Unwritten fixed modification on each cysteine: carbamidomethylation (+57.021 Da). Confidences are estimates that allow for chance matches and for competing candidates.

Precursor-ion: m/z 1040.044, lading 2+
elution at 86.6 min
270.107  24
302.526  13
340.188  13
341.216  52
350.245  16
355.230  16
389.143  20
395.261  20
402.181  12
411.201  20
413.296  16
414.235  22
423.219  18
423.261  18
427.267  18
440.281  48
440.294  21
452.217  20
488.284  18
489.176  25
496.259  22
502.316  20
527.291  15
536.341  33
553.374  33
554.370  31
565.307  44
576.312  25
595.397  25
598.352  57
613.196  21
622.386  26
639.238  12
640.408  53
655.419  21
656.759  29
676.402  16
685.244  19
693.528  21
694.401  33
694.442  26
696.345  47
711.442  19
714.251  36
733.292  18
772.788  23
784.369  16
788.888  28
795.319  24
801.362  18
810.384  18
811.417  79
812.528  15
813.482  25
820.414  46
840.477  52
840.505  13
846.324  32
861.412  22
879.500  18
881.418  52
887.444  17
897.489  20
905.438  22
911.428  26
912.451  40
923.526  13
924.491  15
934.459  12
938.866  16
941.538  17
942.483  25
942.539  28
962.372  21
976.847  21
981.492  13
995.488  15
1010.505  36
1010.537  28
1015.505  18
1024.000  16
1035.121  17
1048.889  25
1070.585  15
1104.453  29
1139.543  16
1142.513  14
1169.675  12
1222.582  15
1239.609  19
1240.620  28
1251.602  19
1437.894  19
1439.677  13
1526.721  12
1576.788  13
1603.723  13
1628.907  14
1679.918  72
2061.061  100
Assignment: LINVISAETQVTNMINYR
Match confidence: 0.99
Mods: none; Elemental formula: C90H151N25O29S; Monoisotopic mass: 2078.0830 Da; Matched intensity: 33%; Backbone bonds with an ion: 13 of 17; Neutral mass: 2078.073 Da; Order taken from the database: L1-N3, N16-R18
Peak identities:
* 452.22 = y3
* 565.31 = y4
* 696.35 = y5
* 810.38 = y6
* 911.43 = y7
* 1010.51 = y8
* 1239.61 = y10
* 1439.68 = y12
* 1526.72 = y13
* 820.41 = y14²⁺
* 341.22 = b3
* 440.28 = b4
* 553.37 = b5
* 640.41 = b6
* 711.44 = b7
* 840.48 = b8
* 941.54 = b9
* 1222.58 = y10-NH3
* 811.42 = y14-H2O²⁺
* 423.26 = b4-NH3
* 536.34 = b5-NH3
* 622.39 = b6-H2O
* 694.40 = b7-NH3
* 923.53 = b9-H2O
* 924.49 = b9-NH3
* 414.24 = internal NVIS
* 1240.62 = y10+i

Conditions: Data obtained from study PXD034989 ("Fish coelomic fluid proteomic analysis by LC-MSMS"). The protease used was trypsin. Instrument = timsTOF Pro.